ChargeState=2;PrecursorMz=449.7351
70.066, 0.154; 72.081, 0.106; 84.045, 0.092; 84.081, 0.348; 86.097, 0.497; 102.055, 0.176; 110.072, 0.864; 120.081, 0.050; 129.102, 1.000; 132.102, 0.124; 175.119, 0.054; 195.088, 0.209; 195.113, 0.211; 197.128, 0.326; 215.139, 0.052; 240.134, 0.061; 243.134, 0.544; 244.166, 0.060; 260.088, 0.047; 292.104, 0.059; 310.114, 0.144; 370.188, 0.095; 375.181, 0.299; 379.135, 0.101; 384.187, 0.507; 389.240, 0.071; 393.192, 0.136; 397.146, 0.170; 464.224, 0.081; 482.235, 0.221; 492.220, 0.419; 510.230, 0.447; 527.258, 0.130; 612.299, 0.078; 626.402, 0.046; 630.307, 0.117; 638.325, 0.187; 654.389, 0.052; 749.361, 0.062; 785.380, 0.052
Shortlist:
#1 HGDSLKEI [0.99]
Mods: none
Calculated monoisotopic mass: 897.4556 Da
Explained intensity: 66%
Cleavages seen: 6 of 7
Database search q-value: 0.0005
Protein match: Keratin, type II cytoskeletal 2 epidermal (KRT2, P35908)
Species: Homo sapiens
Termini: one end was not made by the enzyme
Stretches of unproven order: H1-G2
Fragment assignments:
70.066, 0.154 ?; 72.081, 0.106 ?; 84.045, 0.092 Imm-E-H2O; 84.081, 0.348 Imm-K-NH3; 86.097, 0.497 Imm-L/I; 102.055, 0.176 Imm-E; 110.072, 0.864 Imm-H; 120.081, 0.050 ?; 129.102, 1.000 ?; 132.102, 0.124 y1; 175.119, 0.054 ?; 195.088, 0.209 b2; 195.113, 0.211 ?; 197.128, 0.326 ?; 215.139, 0.052 ?; 240.134, 0.061 ?; 243.134, 0.544 y2-H2O; 244.166, 0.060 ?; 260.088, 0.047 internal GDS; 292.104, 0.059 b3-H2O; 310.114, 0.144 b3; 370.188, 0.095 ?; 375.181, 0.299 b7-H2O 2+; 379.135, 0.101 b4-H2O; 384.187, 0.507 b7 2+; 389.240, 0.071 y3; 393.192, 0.136 ?; 397.146, 0.170 b4; 464.224, 0.081 ?; 482.235, 0.221 a5; 492.220, 0.419 b5-H2O; 510.230, 0.447 b5; 527.258, 0.130 ?; 612.299, 0.078 ?; 626.402, 0.046 ?; 630.307, 0.117 ?; 638.325, 0.187 b6; 654.389, 0.052 ?; 749.361, 0.062 b7-H2O; 785.380, 0.052 ?

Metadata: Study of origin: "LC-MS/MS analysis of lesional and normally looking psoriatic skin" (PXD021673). The sample was prepared from Homo sapiens. Punch biopsies homogenised in liquid nitrogen, SDC lysis with TCEP/chloroacetamide, trypsin digestion, SDB-RPS StageTip cleanup; nano-LC on C18 column (55 min gradient), Q Exactive Plus DDA with HCD, label-free MaxQuant quantification. Experimental condition: material: healthy skin; clinical group: healthy volunteer. The digesting enzyme was trypsin. The fragmentation method was HCD.